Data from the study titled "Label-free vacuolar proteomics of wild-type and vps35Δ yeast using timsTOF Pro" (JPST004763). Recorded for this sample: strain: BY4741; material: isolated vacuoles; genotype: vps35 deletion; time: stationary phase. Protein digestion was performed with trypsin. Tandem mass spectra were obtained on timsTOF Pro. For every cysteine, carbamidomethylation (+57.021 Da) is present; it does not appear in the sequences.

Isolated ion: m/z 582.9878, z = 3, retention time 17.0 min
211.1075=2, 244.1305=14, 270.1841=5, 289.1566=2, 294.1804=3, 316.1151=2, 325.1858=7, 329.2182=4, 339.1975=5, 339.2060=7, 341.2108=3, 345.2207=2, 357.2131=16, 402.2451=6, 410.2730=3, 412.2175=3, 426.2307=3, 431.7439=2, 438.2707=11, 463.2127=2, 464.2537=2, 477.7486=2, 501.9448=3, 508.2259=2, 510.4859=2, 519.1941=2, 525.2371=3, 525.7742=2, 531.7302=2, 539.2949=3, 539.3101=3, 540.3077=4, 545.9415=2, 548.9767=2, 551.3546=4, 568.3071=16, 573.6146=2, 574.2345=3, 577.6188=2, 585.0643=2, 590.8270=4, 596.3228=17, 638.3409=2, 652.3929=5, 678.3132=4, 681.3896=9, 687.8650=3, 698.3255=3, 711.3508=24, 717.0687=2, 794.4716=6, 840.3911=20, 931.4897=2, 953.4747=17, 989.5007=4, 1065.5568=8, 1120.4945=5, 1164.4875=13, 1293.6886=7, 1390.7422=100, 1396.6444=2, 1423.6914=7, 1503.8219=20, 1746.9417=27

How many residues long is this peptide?
15 residues in total.

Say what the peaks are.
244.1305 b2, 289.1566 y2, 325.1858 internal IPN, 329.2182 a3, 339.2060 b3-H2O, 357.2131 b3, 402.2451 y3, 438.2707 internal IPNL, 464.2537 y12^3, 501.9448 y13^3, 539.3101 y4, 551.3546 internal PNLLL, 568.3071 b5, 596.3228 y5, 638.3409 y11-H2O^2, 681.3896 b6, 711.3508 y6, 794.4716 b7, 840.3911 y7, 953.4747 y8, 1293.6886 y11, 1390.7422 y12, 1503.8219 y13, 1746.9417 precursor

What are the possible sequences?
DKIPNLLLEDGHLNR - 0.99